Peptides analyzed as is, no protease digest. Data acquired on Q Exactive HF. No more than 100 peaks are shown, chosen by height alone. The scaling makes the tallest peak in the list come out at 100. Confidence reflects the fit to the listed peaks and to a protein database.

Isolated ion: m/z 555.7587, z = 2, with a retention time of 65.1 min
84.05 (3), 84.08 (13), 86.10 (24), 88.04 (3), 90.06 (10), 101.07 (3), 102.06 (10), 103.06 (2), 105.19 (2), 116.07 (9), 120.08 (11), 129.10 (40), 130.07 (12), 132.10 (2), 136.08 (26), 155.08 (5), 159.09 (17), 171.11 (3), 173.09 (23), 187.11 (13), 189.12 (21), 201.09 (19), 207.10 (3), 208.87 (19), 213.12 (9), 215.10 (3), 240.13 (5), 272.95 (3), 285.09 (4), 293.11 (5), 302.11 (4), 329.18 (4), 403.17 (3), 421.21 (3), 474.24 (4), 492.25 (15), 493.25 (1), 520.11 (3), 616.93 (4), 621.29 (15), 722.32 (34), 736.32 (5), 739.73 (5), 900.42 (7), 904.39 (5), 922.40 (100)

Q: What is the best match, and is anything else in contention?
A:
  AEKYEWDVA: 99%

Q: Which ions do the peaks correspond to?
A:
ion	m/z
immonium E-H2O	84.05
immonium K-NH3	84.08
immonium D	88.04
y1	90.06
immonium E	102.06
immonium Y	136.08
immonium W	159.09
y2-H2O	171.11
a2	173.09
internal DV-CO	187.11
y2	189.12
b2	201.09
internal DV	215.10
internal YE	293.11
internal WD	302.11
b3	329.18
internal EKY	421.21
b4-H2O	474.24
b4	492.25
b4+i	493.25
b5	621.29
b7-H2O	904.39
b7	922.40

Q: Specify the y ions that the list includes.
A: y1 and y2.

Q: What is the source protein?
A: Elongation factor 2 (EEF2, P13639), residues 636 to 644.

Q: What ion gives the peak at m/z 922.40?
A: The ion at m/z 922.40 is b7, corresponding to the first 7 residues (AEKYEWD), charge 1+.